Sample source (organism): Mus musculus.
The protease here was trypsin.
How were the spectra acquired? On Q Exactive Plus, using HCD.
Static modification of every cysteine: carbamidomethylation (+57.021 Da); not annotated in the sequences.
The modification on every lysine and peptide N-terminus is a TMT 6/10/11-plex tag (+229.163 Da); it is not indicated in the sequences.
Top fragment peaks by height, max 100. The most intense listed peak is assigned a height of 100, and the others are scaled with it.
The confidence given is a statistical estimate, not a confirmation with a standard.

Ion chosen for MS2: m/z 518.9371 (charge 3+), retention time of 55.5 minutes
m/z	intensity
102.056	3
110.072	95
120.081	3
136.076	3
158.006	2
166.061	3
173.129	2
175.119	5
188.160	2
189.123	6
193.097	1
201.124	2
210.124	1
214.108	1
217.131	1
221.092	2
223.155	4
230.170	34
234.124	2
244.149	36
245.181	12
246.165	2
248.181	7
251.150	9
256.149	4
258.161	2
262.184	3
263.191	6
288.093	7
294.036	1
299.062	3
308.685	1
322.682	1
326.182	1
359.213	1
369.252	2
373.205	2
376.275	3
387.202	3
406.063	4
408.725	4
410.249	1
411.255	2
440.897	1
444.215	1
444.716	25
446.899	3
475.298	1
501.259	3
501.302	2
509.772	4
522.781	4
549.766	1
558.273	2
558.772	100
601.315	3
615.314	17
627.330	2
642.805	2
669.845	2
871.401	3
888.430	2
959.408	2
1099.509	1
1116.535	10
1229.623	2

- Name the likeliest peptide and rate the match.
  EREEDIDLHLG, 0.99

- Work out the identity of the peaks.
  102.056  imm. E
110.072  imm. H
189.123  y2
223.155  internal LH-CO
230.170  intact tag
251.150  internal LH
258.161  b2 2+
322.682  b3 2+
326.182  y3
359.213  b1
387.202  b4 2+
444.716  b5 2+
501.259  b6 2+
549.766  b7-H2O 2+
558.772  b7 2+
615.314  b8 2+
627.330  b3-NH3
871.401  b5-NH3
888.430  b5
1099.509  b7-NH3
1116.535  b7
1229.623  b8

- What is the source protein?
  Phosphatidylinositol 3-kinase regulatory subunit alpha (Pik3r1, P26450), residues 17 to 27.

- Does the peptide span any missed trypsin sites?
  Cleavage did not occur after R2; the total is 1.